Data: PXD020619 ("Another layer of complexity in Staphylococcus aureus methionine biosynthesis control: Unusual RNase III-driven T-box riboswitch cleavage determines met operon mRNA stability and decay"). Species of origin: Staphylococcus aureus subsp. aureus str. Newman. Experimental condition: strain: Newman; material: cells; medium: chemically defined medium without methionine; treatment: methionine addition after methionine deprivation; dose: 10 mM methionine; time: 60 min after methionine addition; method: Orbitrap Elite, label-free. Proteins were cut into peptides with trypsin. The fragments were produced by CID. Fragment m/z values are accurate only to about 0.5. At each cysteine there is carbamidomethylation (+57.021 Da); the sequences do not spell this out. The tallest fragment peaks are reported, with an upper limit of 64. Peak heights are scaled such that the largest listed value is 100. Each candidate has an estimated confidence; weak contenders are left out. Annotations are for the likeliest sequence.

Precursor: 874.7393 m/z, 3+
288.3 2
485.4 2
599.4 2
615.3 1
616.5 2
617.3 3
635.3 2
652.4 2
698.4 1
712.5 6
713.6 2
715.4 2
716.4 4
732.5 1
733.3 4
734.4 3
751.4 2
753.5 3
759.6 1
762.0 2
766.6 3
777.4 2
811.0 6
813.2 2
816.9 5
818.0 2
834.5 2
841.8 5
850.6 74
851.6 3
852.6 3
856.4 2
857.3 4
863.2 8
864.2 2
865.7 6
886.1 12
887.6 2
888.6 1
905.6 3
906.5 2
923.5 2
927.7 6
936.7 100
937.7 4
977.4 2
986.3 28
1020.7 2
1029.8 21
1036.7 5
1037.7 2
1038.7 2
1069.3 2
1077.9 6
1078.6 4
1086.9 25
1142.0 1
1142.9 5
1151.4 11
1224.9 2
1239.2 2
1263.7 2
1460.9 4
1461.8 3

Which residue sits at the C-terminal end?
Lysine, symbol K.

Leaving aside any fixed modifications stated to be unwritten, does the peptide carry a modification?
No, there is none to report.

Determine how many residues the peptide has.
A total of 25 residues.

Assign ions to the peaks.
y6: 753.5
y14^2: 766.6
y16^2 +PA: 850.6
y17^2 +A: 886.1
y18^2 +T: 936.7
y19^2 +V: 986.3
y20^2 +S: 1029.8
y21^2 +N: 1086.9
y22^2 +E: 1151.4
y23^3 +F: 816.9
b7: 751.4
b9 +TA: 923.5
b7-18: 733.3
b8-18: 834.5
b15-18^2: 715.4

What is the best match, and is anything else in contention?
SSFENSVTAPAGNQGHGLDKSEFDK
Probability correct: 99%
Not ruled out: none

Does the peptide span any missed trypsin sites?
1 missed, following K20.